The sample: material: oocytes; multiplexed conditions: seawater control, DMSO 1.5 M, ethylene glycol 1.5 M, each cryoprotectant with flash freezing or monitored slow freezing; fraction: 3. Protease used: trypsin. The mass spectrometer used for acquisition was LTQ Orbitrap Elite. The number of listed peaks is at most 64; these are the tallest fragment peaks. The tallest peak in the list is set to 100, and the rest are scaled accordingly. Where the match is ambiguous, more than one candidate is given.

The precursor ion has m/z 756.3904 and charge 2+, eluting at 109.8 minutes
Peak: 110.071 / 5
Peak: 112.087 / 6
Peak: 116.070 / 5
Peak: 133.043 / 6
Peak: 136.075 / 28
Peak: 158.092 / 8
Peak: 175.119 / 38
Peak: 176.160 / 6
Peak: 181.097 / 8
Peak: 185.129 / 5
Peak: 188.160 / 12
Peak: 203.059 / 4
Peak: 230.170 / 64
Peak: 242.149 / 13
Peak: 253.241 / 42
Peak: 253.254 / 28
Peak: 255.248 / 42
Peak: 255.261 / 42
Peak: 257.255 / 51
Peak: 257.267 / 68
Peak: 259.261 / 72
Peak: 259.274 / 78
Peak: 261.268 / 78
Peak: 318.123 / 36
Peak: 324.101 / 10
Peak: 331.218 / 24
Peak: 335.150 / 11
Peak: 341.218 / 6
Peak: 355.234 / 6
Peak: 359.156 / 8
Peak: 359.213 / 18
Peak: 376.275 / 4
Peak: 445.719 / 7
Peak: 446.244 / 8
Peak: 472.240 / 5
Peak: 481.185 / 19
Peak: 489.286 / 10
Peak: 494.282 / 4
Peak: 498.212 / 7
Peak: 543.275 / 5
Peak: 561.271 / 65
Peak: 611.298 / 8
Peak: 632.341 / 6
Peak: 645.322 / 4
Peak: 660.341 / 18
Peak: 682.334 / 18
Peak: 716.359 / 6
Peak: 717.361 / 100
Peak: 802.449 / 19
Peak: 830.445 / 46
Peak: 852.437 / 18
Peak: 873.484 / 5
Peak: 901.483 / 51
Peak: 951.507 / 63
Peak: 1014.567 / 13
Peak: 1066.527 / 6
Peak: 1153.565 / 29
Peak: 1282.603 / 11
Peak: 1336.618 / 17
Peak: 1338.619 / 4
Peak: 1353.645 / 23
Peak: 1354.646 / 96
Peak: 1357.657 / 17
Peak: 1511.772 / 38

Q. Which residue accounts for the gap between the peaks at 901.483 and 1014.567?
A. The interval measures 113.084 and matches leucine or isoleucine (L/I), residue mass 113.084.

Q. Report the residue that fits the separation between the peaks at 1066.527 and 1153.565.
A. They sit 87.038 apart, and that matches serine (S) (residue mass 87.032).

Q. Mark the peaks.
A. {"imm R-NH3": 112.087, "imm C(cam)": 133.043, "imm Y": 136.075, "y(1)-NH3": 158.092, "y(1)": 175.119, "intact tag": 230.170, "internal-GIA": 242.149, "y(2)-NH3": 318.123, "a(1)": 331.218, "y(2)": 335.150, "internal-VGIA": 341.218, "internal-GIAL": 355.234, "internal-SDVG": 359.156, "b(1)": 359.213, "b(2)": 446.244, "y(3)-NH3": 481.185, "y(3)": 498.212, "b(3)": 561.271, "y(4)": 611.298, "a(4)": 632.341, "b(4)": 660.341, "y(5)": 682.334, "b(5)": 717.361, "a(6)": 802.449, "b(6)": 830.445, "y(7)": 852.437, "a(7)": 873.484, "b(7)": 901.483, "y(8)": 951.507, "b(8)": 1014.567, "y(9)": 1066.527, "y(10)": 1153.565, "precursor": 1511.772}

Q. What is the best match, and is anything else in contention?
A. [+229.1629]-ESDVGIALYC[+57.0215]R (prob. 0.99)

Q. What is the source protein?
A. TNF receptor-associated protein 1 (MGAL_10B034574, A0A8B6D8J9), residues 636 to 646 (other genes whose proteins hold it: 1).